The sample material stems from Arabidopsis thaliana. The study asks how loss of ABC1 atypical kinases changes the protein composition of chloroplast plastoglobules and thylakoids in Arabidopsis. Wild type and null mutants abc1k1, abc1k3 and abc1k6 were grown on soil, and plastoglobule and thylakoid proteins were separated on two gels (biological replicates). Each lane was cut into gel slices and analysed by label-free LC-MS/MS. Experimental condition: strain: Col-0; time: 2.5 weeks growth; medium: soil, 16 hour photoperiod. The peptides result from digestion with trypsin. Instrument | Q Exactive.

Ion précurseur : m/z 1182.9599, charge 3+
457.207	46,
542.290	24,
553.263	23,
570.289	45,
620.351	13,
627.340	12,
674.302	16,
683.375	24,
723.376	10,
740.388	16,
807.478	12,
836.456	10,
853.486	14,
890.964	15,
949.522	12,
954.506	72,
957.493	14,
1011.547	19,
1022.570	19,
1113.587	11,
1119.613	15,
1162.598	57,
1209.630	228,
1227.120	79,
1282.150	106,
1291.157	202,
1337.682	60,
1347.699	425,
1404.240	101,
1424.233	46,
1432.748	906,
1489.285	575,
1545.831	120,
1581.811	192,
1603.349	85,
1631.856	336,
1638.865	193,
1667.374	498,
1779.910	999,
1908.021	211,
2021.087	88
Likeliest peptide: NVAGDIIGIIQESSEIKPTPFQPYTEVFGIQR - 0.99
Formula: C161H252N40O50; Calculated monoisotopic mass: 3545.8406 Da; Mass error: +4.9 ppm; Share of listed intensity explained: 94%; Observed mass: 3545.858 Da; Residues the ladder does not order: N1-V2, S13-E15, P18-T19, P20-F21, P23-Y24, T25-V27, F28-R32
Annotation: {"457.207": "b5", "553.263": "b6-NH3", "570.289": "b6", "620.351": "y5", "683.375": "b7", "723.376": "b8-NH3", "740.388": "b8", "836.456": "b9-NH3", "853.486": "b9", "949.522": "y8", "954.506": "y16++", "1162.598": "y20++", "1209.630": "y10", "1227.120": "y21++", "1282.150": "y22-H2O++", "1291.157": "y22++", "1337.682": "y11", "1347.699": "y23++", "1404.240": "y24++", "1424.233": "y25-NH3++", "1432.748": "y25++", "1489.285": "y26++", "1545.831": "y27++", "1581.811": "y13", "1603.349": "y28++", "1631.856": "y29++", "1667.374": "y30++", "1779.910": "y15", "1908.021": "y16", "2021.087": "y17"}